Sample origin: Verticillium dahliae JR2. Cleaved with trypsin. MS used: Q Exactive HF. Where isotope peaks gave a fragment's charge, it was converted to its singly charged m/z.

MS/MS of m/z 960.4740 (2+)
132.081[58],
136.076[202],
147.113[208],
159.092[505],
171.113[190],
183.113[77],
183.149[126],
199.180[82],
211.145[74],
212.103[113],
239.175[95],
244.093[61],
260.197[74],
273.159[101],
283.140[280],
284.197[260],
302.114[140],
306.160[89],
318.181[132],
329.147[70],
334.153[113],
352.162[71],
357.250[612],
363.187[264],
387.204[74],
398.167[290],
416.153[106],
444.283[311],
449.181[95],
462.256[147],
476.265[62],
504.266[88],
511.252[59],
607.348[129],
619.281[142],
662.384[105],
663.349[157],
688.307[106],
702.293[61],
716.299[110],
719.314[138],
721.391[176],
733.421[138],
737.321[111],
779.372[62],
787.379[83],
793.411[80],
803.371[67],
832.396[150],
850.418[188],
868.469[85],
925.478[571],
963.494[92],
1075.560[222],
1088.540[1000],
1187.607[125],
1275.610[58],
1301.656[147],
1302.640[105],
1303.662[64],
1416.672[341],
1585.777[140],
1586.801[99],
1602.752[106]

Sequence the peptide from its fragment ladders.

Given a precursor m/z of 960.4740 and a charge of 2+, the neutral mass equals 1918.933 Da.

The y ladder begins at 19.018 (water plus a proton) and is read from the C-terminus:
y1 147.113: +128.095 = K
y2 260.197: +113.084 = L/I
y3 357.250: +97.053 = P
y4 444.283: +87.033 = S
y5 607.348: +163.065 = Y
y6 721.391: +114.043 = N
y7 868.469: +147.078 = F
y8 925.478: +57.009 = G
y9 1088.540: +163.062 = Y
y10 1187.607: +99.067 = V
y11 1301.656: +114.049 = N
y12 1416.672: +115.016 = D
y13 1602.752: +186.080 = W
From the last y ion up to MH+: 317.19 = an unread stretch

The b ladder begins at 1.007 (a proton) and is read from the N-terminus:
b2 171.113: +170.106 = a gap, perhaps A + V, or G + L/I
b3 318.181: +147.068 = F
b4 504.266: +186.085 = W
b5 619.281: +115.015 = D
b7 832.396: +213.115 = a gap, perhaps G + R, or N + V

Combined: [170.106]FWDNVYGFNYSPLK. These steps give only the mass of each gap. I and L are not distinguished.

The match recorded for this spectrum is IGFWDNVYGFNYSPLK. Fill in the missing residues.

Gap 170.106 -> IG (170.106)
Total: 1918.925 Da calculated, 1918.933 Da from the precursor.

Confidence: 99%
Labelled peaks: 147.113 (y1), 260.197 (y2), 357.250 (y3), 444.283 (y4), 607.348 (y5), 721.391 (y6), 868.469 (y7), 925.478 (y8), 1088.540 (y9), 1187.607 (y10), 1301.656 (y11), 1416.672 (y12), 1602.752 (y13), 171.113 (b2), 318.181 (b3), 504.266 (b4), 619.281 (b5), 832.396 (b7), 716.299 (b6-NH3), 476.265 (a4), 183.149 (internal-PL-CO), 211.145 (internal-PL), 302.114 (internal-WD), 306.160 (internal-FW-CO), 329.147 (internal-DNV), 334.153 (internal-FW), 416.153 (internal-WDN), 449.181 (internal-FWD), 136.076 (imm(Y)), 159.092 (imm(W))